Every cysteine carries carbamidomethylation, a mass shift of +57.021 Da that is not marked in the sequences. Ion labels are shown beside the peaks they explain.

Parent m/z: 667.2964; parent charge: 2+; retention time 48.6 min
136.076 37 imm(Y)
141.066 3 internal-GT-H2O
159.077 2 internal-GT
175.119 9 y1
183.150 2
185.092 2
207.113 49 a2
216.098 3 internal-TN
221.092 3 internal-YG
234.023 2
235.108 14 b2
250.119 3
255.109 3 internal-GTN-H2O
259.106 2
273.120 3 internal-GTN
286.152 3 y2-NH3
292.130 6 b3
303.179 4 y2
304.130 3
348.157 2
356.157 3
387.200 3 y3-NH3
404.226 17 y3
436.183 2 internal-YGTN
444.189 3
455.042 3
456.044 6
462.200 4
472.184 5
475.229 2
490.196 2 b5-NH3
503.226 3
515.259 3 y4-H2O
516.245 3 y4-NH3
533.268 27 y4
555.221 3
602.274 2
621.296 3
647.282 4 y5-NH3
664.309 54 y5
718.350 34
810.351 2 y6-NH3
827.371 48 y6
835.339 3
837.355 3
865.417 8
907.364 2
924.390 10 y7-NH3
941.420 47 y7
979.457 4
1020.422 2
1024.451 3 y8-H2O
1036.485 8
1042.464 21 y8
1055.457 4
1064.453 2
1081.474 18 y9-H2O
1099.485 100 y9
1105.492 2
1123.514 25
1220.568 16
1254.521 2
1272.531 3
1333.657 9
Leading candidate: AYGTNYMETQR (99%)
Mods: none; Formula: C56H84N16O20S; Calculated mass: 1332.5769 Da; Mass error: +1.0 ppm; Backbone bonds with an ion: 9 of 10; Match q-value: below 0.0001; Observed mass: 1332.578 Da
Further peaks fit a co-eluting peptide: LPSGNFPSSQGSR, 2+, precursor 667.33. Ions: y6 621.296, y7 718.350, y8 865.417, y9 979.457, y10 1036.485, y11 1123.514, y12 1220.568

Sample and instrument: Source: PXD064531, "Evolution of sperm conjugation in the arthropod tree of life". Recorded for this sample: organism: Cuerna striata; material: spermatostyles (pooled from several males); extract: SDS-PAGE gel slice, in-gel tryptic digest; fraction: gel slice 2. The peptides come from proteins digested with trypsin. Acquired on Orbitrap Fusion Lumos.